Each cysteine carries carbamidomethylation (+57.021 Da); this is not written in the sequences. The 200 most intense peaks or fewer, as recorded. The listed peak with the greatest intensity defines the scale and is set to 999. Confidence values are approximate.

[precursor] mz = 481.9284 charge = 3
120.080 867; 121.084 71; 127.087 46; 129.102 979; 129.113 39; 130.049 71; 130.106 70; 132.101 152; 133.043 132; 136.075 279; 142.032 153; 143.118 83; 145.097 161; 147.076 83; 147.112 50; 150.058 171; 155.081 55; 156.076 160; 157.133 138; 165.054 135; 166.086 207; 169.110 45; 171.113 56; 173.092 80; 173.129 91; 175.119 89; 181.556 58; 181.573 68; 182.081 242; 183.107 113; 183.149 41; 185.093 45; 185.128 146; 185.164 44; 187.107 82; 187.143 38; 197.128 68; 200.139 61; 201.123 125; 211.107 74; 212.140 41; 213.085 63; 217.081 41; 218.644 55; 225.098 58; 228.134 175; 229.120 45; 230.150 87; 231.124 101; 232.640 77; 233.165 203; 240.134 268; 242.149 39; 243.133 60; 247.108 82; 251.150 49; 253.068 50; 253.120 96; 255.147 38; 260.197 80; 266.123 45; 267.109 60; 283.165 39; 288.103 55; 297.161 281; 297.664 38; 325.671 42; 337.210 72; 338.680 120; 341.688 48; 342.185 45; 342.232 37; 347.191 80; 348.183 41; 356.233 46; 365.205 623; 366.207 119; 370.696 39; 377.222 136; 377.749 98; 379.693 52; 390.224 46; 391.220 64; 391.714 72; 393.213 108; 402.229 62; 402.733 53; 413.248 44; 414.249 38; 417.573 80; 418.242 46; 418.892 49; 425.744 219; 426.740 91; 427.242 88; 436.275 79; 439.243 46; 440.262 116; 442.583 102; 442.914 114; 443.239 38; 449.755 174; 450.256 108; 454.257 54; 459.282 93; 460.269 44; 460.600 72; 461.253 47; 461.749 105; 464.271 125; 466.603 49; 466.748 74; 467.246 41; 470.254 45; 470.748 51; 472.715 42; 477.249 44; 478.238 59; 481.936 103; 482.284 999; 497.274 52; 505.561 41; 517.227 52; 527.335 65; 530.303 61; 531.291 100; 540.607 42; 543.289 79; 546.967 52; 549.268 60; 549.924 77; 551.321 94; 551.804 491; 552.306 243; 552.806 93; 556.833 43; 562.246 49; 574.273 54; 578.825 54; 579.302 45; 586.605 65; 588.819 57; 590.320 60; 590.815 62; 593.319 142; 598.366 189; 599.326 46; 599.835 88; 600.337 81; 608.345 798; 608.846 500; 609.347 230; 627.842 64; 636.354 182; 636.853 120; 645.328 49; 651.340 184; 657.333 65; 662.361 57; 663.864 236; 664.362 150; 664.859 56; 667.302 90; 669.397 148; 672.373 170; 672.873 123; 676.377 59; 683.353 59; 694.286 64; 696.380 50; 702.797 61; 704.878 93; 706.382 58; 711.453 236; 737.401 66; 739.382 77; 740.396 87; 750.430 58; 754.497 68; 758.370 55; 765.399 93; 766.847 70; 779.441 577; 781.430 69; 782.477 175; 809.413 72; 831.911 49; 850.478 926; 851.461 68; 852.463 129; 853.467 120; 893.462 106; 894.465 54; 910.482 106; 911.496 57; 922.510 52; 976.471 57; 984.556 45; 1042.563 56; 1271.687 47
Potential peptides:
1. RAHVETAQKTGVF 99%
Modifications: none; Molecular formula: C63H102N20O19; Error: +0.2 ppm; Explained intensity: 17%; Bond coverage: 8 of 12; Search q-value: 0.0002; Source protein: Leucine-rich repeat-containing protein 57 (LRRC57, Q8N9N7); Residues: 7-19; Taxon: Homo sapiens; Stretches of unproven order: R1-H3, K9-G11
What each peak is:
* 166.09 = y1
* 551.32 = y5
* 750.43 = y7
* 851.46 = y8
* 365.21 = b3
* 183.11 = b3++
* 464.27 = b4
* 232.64 = b4++
* 593.32 = b5
* 297.16 = b5++
* 765.40 = b7
* 893.46 = b8
* 590.32 = b11++
* 662.36 = y6-NH3
* 531.29 = y10-H2O++
* 347.19 = b3-H2O
* 348.18 = b3-NH3
* 338.68 = b6-H2O++
* 129.11 = a1
* 337.21 = a3
* 436.28 = a4
* 737.40 = a7
* 120.08 = imm(F)
* 121.08 = imm(F) isotope
* 297.66 = b5++ isotope
* 366.21 = b3 isotope
* 894.47 = b8 isotope

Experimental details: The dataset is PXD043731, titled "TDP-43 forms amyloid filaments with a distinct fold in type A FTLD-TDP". The specimen is from Homo sapiens. Enzymatic digestion was performed using chymotrypsin. Setup: Orbitrap Eclipse, HCD.